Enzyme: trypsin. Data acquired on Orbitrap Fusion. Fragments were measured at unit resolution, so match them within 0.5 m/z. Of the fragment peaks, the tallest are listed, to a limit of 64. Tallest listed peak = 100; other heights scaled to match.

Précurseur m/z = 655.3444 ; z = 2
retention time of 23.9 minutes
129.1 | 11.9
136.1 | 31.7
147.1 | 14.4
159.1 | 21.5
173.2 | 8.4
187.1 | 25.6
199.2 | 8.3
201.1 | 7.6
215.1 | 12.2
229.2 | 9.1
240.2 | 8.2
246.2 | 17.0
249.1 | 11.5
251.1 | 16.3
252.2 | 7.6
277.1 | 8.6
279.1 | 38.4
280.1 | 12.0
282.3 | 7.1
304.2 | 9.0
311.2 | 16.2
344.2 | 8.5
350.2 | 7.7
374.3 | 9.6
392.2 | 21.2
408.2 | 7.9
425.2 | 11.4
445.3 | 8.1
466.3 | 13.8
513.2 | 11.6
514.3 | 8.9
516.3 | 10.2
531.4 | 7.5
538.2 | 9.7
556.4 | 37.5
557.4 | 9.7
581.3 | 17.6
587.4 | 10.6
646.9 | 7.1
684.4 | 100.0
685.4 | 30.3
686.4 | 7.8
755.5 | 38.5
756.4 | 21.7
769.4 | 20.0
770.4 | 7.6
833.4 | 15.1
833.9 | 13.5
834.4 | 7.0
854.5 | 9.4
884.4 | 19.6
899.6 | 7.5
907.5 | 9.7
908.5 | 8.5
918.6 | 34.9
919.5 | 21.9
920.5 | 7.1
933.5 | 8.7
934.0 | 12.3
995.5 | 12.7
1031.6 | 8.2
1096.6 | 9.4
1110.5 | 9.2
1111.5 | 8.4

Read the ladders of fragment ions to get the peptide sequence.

The precursor at m/z 655.3444, charge 2+, has a neutral mass of 1308.674 Da.

y ions: C-terminus first, starting mass water plus a proton (19.018):
y1 147.1: +128.1 = K/Q
y3 374.3: +227.2 = a gap that fits A + R, or K/Q + V, or L/I + N (order open)
y4 445.3: +71.0 = A
y5 516.3: +71.0 = A
y6 587.4: +71.1 = A
y7 684.4: +97.0 = P
y8 755.5: +71.1 = A
y9 918.6: +163.1 = Y
y10 1031.6: +113.0 = L/I
Whole peptide (MH+) minus the last y ion: 278.1 = a gap that fits D + Y, or F + M, or M + M(+15.99) (order open)

b series (read from the N-terminus; start 1.007, a proton):
b2 279.1: +278.1 = a gap that fits D + Y, or F + M, or M + M(+15.99) (order open)
b3 392.2: +113.1 = L/I

Partial sequence: [278.1]LYAPAAA[227.2](K/Q). L = Leu or Ile.

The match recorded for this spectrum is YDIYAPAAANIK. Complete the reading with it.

- YD: calculated 278.090, observed 278.1
- NI: calculated 227.127, observed 227.2
Peptide mass: 1308.671 Da (calculated).

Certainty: very strong
Identified fragments: 129.1 is y1-H2O | 147.1 is y1 | 251.1 is a2 | 279.1 is b2 | 374.3 is y3 | 392.2 is b3 | 445.3 is y4 | 516.3 is y5 | 587.4 is y6 | 684.4 is y7 | 685.4 is y7 iso1 | 755.5 is y8 | 756.4 is y8 iso1 | 918.6 is y9 | 919.5 is y9 iso1 | 1031.6 is y10